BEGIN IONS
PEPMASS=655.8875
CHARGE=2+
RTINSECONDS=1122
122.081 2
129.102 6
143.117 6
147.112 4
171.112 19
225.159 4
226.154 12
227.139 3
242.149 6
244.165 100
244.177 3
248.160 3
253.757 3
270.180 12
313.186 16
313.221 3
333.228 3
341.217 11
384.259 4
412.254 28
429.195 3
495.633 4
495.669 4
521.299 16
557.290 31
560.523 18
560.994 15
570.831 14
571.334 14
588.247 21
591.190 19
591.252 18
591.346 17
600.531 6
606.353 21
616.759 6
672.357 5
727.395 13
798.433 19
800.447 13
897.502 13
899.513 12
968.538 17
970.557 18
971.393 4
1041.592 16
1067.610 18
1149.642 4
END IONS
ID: VAVAAVKEEAVPK - 0.99
Formula: C59H103N15O18
Monoisotopic mass: 1309.7606 Da
Cleavages seen: 11 of 12
Observed mass: 1309.760 Da
Order not shown by the fragments: none
Peak identities: y_2 = 244.165, b_5 = 412.254, y_12++ = 606.353, b_2 = 171.112, b_11 = 1067.610, y_9 = 970.557, b_10 = 968.538, y_10 = 1041.592, internal AVAA = 313.186, y_10++ = 521.299, y_11++ 13C = 571.334, y_11++ = 570.831, y_7 = 800.447, b_9 = 897.502, y_8 = 899.513, y_2-H2O = 226.154, b_3 = 270.180, b_4 = 341.217, internal AVA = 242.149, y_1-H2O = 129.102, a_2 = 143.117, y_6 = 672.357, a_5 = 384.259, y_1 = 147.112, internal EEAV = 429.195, a_4 = 313.221, y_2-NH3 = 227.139

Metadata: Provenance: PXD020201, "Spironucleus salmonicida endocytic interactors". The material is from Spironucleus salmonicida. The sample: extract: native anti-HA co-immunoprecipitation eluate. The digestion used trypsin. Instrument: Orbitrap Fusion Lumos.